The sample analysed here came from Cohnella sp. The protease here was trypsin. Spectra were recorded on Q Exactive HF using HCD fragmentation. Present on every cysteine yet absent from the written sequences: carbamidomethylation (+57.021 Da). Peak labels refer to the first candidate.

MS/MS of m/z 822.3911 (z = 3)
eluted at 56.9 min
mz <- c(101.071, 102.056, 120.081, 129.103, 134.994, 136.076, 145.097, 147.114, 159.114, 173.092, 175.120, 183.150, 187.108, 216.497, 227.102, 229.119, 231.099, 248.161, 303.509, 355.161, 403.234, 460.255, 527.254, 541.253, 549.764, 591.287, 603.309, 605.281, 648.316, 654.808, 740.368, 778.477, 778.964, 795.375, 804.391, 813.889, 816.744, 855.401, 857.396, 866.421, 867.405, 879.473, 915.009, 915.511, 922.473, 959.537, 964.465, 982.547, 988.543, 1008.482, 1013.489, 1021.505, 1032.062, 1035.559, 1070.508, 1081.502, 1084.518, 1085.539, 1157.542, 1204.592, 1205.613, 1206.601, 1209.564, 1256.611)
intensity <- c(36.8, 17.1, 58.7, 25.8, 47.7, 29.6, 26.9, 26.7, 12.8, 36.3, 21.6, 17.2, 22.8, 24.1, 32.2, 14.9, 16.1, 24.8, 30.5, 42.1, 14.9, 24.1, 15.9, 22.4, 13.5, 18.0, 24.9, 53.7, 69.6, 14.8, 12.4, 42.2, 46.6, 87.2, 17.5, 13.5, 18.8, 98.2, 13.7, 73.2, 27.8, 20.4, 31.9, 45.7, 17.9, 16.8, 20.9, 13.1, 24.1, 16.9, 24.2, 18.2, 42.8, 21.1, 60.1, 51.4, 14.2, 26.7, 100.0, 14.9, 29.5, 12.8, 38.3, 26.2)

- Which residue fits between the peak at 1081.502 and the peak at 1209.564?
  Observed difference: 128.062. Matching residue: glutamine (Q). Residue mass: 128.059.

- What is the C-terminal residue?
  It is arginine (R).

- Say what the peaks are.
  - y1 +R, 175.120
- y3 +VE, 403.234
- y4 +G, 460.255
- y5 +M, 591.287
- y6 +G, 648.316
- y7 +F, 795.375
- y8 +A, 866.421
- y9 +F, 1013.489
- y10 +G, 1070.508
- y11 +S, 1157.542
- y12 +V, 1256.611
- b7, 740.368
- b8 +D, 855.401
- b10 +PE, 1081.502
- b10^2, 541.253
- b11 +Q, 1209.564
- b11^2, 605.281
- b12^2 +V, 654.808
- y10-NH3^2, 527.254
- int(VS-CO), 159.114
- int(VS), 187.108
- int(PE), 227.102
- int(VE), 229.119
- int(PEQ), 355.161
- imm Q, 101.071
- imm E, 102.056
- imm F, 120.081

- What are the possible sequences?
    VLEHGGFDPEQVSGFAFGMGVER (confident)

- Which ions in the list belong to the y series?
  y1, y3, y4, y5, y6, y7, y8, y9, y10, y11 and y12.

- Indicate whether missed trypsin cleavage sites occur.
  There are none.